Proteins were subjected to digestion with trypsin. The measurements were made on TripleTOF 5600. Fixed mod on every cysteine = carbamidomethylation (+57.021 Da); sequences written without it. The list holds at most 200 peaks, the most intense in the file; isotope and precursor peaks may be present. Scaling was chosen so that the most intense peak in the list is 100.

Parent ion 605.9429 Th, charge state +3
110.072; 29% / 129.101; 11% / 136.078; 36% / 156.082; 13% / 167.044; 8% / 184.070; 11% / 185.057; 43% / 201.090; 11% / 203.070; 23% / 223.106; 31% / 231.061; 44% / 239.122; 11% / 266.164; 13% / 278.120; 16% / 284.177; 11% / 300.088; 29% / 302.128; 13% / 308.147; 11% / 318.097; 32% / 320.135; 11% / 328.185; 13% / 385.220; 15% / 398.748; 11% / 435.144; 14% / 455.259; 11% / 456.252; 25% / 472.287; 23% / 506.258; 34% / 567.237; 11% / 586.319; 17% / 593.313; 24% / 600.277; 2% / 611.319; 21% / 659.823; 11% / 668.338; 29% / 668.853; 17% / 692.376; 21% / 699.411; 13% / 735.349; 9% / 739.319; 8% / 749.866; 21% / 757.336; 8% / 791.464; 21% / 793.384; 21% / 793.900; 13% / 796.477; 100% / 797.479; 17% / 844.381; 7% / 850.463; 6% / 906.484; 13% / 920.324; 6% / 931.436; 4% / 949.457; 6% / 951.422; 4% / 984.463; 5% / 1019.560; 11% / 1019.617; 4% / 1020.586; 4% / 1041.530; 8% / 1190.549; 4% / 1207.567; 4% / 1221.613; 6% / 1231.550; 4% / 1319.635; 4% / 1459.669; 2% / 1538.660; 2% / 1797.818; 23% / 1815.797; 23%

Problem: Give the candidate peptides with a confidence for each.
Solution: DDSYNSDLDVVHATHK, 0.99

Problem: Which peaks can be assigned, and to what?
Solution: Imm-H = 110.072, y(1)-H2O = 129.101, Imm-Y = 136.078, a(2) = 203.070, b(2) = 231.061, y(2) = 284.177, b(3)-H2O = 300.088, b(3) = 318.097, int LDV = 328.185, y(3) = 385.220, y(4) = 456.252, y(5) = 593.313, parent-NH3^3 = 600.277, y(11)^2 = 611.319, y(12)-NH3^2 = 659.823, y(12)^2 = 668.338, y(6) = 692.376, y(13)^2 = 749.866, y(7) = 791.464, y(14)^2 = 793.384, y(8) = 906.484, y(9) = 1019.560, y(11) = 1221.613